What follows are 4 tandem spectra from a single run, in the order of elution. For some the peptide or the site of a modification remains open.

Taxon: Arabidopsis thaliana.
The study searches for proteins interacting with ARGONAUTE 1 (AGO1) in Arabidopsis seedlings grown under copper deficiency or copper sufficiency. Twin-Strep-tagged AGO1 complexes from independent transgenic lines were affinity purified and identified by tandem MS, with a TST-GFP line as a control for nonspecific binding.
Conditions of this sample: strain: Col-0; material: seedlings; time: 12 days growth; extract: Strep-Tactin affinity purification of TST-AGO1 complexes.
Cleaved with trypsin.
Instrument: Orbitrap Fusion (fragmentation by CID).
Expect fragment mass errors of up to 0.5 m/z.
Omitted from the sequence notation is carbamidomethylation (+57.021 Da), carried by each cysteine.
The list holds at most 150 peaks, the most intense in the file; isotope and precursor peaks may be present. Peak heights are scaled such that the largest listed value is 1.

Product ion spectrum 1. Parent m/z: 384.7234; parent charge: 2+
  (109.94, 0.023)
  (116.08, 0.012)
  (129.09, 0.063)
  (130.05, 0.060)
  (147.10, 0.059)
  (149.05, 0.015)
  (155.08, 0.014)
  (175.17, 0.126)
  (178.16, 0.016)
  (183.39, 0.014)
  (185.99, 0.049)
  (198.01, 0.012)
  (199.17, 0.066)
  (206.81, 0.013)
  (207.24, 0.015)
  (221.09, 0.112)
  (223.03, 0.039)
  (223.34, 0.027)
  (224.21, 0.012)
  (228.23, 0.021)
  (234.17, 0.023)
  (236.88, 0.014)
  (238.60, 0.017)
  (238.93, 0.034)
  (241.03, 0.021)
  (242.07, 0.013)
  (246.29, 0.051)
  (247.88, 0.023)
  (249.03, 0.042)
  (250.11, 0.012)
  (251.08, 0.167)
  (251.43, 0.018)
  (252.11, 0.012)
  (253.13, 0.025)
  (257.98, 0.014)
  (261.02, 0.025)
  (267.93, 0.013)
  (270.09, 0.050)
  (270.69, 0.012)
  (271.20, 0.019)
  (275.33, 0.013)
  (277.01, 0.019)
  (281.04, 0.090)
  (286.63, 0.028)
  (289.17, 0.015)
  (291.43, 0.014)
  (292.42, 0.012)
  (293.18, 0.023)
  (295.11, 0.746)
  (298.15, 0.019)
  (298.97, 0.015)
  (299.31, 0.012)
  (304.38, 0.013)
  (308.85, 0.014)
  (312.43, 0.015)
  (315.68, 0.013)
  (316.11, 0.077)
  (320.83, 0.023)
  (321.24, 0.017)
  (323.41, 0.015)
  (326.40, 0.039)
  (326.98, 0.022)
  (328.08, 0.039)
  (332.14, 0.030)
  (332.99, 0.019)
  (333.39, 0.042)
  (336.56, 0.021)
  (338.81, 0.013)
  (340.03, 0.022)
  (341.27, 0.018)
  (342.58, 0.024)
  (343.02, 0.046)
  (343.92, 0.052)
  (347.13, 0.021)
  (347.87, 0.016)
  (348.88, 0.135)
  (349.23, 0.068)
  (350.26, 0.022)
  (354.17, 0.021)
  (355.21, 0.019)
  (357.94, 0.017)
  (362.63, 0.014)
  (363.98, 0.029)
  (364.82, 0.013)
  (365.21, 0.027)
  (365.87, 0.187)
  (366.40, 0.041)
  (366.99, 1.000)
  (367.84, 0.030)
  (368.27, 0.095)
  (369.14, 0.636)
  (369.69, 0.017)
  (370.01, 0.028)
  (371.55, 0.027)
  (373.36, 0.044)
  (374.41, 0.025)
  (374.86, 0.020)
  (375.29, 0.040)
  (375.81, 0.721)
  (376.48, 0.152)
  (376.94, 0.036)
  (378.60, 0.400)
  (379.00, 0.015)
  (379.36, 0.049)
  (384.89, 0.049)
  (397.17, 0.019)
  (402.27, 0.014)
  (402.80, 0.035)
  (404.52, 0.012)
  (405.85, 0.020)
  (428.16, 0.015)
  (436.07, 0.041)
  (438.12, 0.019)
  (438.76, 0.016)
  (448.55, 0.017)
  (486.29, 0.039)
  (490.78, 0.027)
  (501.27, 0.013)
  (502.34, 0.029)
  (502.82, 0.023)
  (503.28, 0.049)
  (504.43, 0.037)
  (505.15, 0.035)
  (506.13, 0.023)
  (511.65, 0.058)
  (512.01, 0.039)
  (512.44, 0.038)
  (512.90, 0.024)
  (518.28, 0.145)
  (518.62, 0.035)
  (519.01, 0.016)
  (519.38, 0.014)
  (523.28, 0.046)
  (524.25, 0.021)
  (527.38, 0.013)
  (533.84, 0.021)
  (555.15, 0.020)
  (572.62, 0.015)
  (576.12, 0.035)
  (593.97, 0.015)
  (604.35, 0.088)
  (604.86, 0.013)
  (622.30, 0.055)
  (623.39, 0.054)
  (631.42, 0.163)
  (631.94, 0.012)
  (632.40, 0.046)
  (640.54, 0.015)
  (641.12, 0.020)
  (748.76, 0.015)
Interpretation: HLNASVK 80% / something else 20%
Marked peaks: 375.81 = precursor-H2O++; 251.08 = b2; 631.42 = y6; 376.48 = precursor-NH3++; 518.28 = y5; 604.35 = b6-H2O; 129.09 = y1-H2O; 147.10 = y1; 622.30 = b6; 523.28 = b5; 524.25 = b5 iso1; 347.13 = b3-H2O

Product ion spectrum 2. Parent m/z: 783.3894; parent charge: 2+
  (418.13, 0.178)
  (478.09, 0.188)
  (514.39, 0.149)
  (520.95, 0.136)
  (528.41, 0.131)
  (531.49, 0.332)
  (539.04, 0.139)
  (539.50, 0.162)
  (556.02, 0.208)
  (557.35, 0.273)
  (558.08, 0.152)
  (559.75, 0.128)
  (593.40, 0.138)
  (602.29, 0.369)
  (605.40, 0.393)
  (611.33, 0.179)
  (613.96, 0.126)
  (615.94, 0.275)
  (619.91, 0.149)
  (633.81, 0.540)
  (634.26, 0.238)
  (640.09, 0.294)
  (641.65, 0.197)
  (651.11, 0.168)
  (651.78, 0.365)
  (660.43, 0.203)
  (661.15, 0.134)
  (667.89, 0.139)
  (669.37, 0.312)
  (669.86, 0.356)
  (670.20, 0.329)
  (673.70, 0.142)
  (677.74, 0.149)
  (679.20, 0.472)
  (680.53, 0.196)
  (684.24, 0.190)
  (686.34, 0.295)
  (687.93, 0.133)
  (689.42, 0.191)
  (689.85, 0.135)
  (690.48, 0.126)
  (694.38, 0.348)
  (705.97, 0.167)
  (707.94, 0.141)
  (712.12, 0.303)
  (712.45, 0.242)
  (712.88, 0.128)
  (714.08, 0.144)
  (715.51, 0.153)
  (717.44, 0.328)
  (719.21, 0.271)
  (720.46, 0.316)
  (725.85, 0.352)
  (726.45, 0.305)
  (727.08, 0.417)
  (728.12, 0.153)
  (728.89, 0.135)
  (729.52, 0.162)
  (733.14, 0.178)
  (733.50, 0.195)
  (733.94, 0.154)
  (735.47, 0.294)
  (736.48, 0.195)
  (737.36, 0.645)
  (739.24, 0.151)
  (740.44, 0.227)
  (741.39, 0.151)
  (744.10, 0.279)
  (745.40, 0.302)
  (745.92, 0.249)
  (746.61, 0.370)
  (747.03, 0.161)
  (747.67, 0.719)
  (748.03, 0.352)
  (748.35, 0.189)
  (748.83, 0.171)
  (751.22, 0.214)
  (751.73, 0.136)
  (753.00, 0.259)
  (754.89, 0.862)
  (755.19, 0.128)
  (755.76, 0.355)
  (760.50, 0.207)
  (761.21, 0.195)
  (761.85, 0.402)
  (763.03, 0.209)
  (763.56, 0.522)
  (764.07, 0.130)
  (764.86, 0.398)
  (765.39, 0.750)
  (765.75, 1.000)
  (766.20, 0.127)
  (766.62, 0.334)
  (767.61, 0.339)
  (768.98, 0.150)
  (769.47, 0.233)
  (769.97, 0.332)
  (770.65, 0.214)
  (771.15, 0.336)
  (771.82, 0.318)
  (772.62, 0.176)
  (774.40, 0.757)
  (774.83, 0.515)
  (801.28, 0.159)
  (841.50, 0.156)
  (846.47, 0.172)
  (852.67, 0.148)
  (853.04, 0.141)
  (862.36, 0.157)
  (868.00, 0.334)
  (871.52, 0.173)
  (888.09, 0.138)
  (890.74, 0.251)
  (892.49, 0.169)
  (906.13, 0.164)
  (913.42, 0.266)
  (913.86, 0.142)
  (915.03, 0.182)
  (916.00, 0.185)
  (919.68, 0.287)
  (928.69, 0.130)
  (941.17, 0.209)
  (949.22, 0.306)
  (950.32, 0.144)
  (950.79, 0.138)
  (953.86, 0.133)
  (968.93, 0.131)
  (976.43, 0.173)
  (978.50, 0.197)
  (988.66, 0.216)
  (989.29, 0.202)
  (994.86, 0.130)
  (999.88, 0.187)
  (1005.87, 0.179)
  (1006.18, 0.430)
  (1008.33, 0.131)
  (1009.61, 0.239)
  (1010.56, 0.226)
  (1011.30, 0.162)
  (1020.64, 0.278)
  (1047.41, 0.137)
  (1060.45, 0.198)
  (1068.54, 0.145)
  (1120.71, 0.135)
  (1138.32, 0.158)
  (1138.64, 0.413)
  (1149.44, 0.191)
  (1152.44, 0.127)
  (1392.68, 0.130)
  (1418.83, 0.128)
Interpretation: AVEKEFEMALQDR 70% / something else 30%
Marked peaks: 774.40 = precursor-H2O++; 633.81 = y10++; 1138.64 = y9; 602.29 = y5; 748.03 = y12++; 531.49 = y4; 686.34 = b6-H2O; 557.35 = b5; 1009.61 = y8; 733.50 = y6; 418.13 = y3; 862.36 = y7

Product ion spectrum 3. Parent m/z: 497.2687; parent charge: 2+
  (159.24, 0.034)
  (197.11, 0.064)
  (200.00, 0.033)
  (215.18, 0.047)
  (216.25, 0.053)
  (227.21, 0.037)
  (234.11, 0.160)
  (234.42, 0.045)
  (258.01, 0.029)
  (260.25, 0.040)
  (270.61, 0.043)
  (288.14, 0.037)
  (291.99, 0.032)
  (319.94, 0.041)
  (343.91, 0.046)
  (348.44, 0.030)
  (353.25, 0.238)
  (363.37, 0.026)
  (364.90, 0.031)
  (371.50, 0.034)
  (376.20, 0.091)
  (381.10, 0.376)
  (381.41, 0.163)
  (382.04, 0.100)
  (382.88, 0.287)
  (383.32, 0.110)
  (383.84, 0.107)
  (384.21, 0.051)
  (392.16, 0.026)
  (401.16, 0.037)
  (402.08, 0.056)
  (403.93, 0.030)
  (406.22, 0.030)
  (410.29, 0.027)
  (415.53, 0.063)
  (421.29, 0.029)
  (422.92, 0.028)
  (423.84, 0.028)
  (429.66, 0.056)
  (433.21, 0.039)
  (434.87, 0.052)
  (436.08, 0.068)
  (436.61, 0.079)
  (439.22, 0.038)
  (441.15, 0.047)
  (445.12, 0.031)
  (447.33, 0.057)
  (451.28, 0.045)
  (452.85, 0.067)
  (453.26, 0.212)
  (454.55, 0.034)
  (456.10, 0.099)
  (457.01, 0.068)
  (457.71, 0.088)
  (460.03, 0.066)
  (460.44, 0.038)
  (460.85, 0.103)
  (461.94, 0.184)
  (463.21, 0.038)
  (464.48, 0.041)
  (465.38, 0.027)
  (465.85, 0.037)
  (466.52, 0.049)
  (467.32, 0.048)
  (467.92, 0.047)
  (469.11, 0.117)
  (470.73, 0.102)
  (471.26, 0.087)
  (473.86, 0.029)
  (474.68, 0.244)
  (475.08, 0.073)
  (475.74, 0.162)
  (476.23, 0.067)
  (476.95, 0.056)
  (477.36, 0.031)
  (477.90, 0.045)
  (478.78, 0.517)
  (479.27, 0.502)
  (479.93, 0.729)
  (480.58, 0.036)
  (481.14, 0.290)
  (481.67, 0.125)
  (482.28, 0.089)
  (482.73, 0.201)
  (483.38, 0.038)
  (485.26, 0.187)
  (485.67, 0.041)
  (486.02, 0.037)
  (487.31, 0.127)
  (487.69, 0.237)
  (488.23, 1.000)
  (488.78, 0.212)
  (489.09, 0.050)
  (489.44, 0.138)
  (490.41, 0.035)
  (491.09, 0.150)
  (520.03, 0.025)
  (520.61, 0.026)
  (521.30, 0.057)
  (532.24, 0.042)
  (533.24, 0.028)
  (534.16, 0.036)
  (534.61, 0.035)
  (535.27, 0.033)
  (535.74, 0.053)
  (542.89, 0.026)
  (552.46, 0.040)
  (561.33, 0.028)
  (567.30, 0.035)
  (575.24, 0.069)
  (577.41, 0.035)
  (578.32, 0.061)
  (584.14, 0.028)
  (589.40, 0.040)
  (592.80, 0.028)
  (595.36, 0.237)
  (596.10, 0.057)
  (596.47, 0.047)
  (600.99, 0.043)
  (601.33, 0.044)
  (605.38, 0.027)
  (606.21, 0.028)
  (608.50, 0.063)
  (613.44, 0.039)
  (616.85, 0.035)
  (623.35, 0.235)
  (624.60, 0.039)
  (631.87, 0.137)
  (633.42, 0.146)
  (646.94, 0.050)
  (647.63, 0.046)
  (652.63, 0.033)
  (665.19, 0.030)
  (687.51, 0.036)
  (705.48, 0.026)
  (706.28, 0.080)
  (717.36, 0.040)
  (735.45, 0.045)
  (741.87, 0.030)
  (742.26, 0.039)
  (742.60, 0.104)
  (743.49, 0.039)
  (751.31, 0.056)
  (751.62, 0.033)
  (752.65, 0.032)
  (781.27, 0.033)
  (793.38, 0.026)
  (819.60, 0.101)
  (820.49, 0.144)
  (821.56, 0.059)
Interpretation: unassigned

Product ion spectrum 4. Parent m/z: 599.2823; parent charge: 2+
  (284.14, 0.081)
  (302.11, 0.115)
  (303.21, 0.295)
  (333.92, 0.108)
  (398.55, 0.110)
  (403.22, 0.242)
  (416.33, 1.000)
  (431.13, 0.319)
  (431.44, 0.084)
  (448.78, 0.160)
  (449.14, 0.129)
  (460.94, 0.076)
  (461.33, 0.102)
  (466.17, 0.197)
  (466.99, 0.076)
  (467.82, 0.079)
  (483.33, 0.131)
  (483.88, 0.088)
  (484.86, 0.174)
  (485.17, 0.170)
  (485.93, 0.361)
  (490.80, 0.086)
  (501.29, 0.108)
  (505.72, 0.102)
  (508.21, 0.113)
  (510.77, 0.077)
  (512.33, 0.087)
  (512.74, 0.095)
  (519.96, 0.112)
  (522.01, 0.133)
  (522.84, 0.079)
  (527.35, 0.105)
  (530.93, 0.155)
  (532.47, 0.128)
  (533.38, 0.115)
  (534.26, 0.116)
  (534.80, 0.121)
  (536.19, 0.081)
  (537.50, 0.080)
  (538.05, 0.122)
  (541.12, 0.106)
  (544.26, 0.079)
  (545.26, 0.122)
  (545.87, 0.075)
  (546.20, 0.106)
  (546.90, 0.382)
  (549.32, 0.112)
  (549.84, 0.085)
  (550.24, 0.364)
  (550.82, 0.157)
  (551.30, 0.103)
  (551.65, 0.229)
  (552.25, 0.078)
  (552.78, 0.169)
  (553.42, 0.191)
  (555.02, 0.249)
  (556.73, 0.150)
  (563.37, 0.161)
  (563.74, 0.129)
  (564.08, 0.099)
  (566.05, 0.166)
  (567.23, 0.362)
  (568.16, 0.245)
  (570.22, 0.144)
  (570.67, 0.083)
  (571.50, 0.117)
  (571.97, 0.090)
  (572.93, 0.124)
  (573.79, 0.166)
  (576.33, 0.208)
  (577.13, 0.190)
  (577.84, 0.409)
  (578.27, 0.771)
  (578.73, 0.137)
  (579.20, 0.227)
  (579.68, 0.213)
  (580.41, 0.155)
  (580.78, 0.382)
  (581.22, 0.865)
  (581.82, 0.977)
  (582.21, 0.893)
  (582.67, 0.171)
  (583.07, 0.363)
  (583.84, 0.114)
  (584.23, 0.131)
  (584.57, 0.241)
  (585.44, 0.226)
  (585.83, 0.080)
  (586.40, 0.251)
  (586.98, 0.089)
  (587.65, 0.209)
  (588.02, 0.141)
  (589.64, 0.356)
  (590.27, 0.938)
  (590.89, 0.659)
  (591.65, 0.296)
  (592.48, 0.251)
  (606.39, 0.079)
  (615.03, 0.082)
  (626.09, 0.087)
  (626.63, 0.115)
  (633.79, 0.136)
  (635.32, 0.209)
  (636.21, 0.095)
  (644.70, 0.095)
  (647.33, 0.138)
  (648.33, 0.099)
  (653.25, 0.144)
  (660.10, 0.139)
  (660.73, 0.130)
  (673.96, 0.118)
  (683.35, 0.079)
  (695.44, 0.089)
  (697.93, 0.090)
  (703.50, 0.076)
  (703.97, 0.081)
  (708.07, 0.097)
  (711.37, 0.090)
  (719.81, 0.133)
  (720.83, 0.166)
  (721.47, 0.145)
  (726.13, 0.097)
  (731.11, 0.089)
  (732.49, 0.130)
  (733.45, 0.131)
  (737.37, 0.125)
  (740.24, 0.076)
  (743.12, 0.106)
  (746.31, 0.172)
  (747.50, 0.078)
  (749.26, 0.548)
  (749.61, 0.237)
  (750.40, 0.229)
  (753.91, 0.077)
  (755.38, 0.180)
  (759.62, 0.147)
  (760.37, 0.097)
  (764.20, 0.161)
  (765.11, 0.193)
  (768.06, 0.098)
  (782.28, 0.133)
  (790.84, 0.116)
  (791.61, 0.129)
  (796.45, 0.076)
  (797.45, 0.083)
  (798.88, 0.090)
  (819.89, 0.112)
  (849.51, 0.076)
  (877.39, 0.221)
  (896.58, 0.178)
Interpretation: EGDFFGELQR 75% / something else 25%
Marked peaks: 416.33 = y3; 590.27 = precursor-H2O++; 578.27 = b5-H2O; 749.26 = y6; 431.13 = b4-H2O; 303.21 = y2; 896.58 = y7; 653.25 = b6; 782.28 = b7; 449.14 = b4; 545.26 = y4; 302.11 = b3; 284.14 = b3-H2O